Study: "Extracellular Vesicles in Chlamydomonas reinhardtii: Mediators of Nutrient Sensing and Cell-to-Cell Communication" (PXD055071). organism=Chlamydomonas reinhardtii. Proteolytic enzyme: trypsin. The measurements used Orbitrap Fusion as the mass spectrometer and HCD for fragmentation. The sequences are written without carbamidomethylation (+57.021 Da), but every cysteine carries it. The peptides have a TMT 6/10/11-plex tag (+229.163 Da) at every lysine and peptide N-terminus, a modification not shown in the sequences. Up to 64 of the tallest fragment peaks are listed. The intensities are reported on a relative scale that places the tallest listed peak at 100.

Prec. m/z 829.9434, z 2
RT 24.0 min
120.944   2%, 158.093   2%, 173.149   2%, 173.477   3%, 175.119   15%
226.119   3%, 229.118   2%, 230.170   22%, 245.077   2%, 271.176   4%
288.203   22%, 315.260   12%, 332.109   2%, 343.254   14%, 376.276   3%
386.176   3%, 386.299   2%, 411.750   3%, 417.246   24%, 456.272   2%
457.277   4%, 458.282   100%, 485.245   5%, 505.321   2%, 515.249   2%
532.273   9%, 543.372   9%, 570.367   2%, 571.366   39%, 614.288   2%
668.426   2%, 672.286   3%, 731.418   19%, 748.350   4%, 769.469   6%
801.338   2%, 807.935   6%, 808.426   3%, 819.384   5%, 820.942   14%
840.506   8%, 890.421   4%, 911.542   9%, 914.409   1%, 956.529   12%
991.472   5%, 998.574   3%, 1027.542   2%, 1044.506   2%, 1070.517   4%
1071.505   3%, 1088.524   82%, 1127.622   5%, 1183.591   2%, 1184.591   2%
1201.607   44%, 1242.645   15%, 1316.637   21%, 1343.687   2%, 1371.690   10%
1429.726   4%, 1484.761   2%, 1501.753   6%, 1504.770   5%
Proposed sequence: IDIPTAASEDELR (very high)
Chemical formula: C68[13C]4H120N17[15N]O26; Error: -0.2 ppm; Bonds covered: 12 of 12; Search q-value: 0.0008; Source protein: Uncharacterized protein (CHLRE_11g468300v5, A8JC30); Protein's organism: Chlamydomonas reinhardtii
Ion assignments: y1-NH3 at 158.093, y1 at 175.119, internal DI at 229.118, whole tag at 230.170, internal ED at 245.077, y2-NH3 at 271.176, y2 at 288.203, a1 at 315.260, internal SED at 332.109, b1 at 343.254, y3 at 417.246, b2 at 458.282, y4-NH3 at 515.249, y4 at 532.273, a3 at 543.372, b3 at 571.366, b4 at 668.426, y6 at 748.350, b5 at 769.469, y7 at 819.384, prec-H2O 2+ at 820.942, b6 at 840.506, y8 at 890.421, b7 at 911.542, y9 at 991.472, b8 at 998.574, y10-H2O at 1070.517, y10-NH3 at 1071.505, y10 at 1088.524, b9 at 1127.622, y11-H2O at 1183.591, y11-NH3 at 1184.591, y11 at 1201.607, b10 at 1242.645, y12 at 1316.637, a11 at 1343.687, b11 at 1371.690, b12 at 1484.761